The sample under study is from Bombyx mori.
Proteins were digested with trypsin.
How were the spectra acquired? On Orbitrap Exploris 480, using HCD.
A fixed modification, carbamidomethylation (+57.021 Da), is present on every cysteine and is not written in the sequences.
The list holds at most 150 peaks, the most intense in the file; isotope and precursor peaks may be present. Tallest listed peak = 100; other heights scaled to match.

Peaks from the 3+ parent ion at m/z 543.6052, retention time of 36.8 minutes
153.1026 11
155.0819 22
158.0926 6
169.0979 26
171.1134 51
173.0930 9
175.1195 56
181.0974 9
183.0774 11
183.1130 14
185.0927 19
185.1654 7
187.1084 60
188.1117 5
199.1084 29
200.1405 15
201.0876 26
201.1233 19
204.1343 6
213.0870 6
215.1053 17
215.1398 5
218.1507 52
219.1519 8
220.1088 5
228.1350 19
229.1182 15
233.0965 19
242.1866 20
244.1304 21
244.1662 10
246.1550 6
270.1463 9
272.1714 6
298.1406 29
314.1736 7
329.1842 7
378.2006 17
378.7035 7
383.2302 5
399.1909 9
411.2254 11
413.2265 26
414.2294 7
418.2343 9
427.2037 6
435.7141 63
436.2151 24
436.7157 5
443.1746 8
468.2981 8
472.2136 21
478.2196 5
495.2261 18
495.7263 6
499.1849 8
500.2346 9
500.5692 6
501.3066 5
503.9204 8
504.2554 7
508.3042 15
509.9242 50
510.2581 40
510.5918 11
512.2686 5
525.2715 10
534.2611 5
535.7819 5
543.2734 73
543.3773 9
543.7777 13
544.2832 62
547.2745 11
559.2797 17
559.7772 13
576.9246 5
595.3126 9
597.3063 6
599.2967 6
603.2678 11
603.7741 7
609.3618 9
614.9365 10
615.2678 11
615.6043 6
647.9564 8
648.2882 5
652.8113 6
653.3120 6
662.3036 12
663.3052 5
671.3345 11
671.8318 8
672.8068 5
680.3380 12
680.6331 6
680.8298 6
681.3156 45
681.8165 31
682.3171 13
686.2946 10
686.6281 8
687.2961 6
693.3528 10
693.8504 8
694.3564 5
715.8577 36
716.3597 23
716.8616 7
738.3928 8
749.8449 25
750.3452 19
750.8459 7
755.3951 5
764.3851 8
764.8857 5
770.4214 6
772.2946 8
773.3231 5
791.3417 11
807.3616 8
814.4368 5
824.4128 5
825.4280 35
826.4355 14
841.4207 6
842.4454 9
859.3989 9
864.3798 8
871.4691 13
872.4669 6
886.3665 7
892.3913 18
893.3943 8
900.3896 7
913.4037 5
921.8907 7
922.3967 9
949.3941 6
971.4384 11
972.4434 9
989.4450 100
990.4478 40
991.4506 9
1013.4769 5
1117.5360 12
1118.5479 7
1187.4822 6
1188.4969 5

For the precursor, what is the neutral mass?
1627.794 Da, the result of (m/z minus 1.00728) times 3.

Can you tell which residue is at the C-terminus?
Lysine (K)

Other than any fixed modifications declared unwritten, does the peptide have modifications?
No, there is none to report.

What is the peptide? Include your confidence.
TPAEIKPTEDEAEAK - 99%

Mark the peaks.
y2 = 218.1507, y4 = 418.2343, y5 = 547.2745, y6 = 662.3036, y7 = 791.3417, y8 = 892.3913, y9 = 989.4450, y9^2 = 495.2261, y10 = 1117.5360, y10^2 = 559.2797, y12^2 = 680.3380, y13^2 = 715.8577, y14^2 = 764.3851, y14^3 = 509.9242, b2 = 199.1084, b3 = 270.1463, b4 = 399.1909, b5 = 512.2686, y2-18 = 200.1405, y2-17 = 201.1233, y3-18 = 329.1842, y9-18 = 971.4384, y12-18^2 = 671.3345, b2-18 = 181.0974, b8-17^2 = 411.2254, a2 = 171.1134, int PAE = 298.1406, int AEI = 314.1736, y2 M+1 = 219.1519, y9^2 M+1 = 495.7263, y14^3 M+1 = 510.2581, y14^3 M+2 = 510.5918, y10^2 M+1 = 559.7772, y6 M+1 = 663.3052, y12-18^2 M+1 = 671.8318, y13^2 M+1 = 716.3597, y13^2 M+2 = 716.8616, y14^2 M+1 = 764.8857, y8 M+1 = 893.3943, y9-18 M+1 = 972.4434, y9 M+1 = 990.4478, y9 M+2 = 991.4506, y10 M+1 = 1118.5479